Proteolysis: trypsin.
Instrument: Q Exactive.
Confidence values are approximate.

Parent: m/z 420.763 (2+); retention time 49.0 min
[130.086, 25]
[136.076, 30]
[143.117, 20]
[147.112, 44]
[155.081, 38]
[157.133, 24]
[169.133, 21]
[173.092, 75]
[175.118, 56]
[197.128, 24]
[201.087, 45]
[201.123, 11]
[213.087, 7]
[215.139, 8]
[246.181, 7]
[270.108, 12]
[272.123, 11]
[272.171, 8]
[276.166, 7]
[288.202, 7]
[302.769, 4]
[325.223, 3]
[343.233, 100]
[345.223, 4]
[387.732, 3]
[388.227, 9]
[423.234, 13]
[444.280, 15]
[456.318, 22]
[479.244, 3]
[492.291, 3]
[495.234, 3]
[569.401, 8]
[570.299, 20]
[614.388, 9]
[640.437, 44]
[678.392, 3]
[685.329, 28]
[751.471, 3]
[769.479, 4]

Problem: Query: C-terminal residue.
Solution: Lysine (K).

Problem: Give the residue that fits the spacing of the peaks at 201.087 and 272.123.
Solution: Gap of 71.036 observed, consistent with residue mass 71.037 for alanine (A).

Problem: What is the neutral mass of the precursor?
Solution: 839.511 Da; that is (m/z − 1.00728) times 2.

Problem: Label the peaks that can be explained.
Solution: 147.112 [y1]; 246.181 [y2]; 343.233 [y3]; 456.318 [y4]; 569.401 [y5]; 640.437 [y6]; 769.479 [y7]; 201.087 [b2]; 272.123 [b3]; 130.086 [y1-NH3]; 325.223 [y3-H2O]; 751.471 [y7-H2O]; 173.092 [a2]; 169.133 [int. PV-CO]; 197.128 [int. PV]

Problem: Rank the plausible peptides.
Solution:
1. AEALLPVK, confident

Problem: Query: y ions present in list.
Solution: y1, y2, y3, y4, y5, y6 and y7.

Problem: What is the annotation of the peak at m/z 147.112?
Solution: Identity of m/z 147.112: y1 - the last residue (K), charge 1+.

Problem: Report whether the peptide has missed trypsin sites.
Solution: Count: 0.

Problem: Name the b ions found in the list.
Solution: b2 and b3.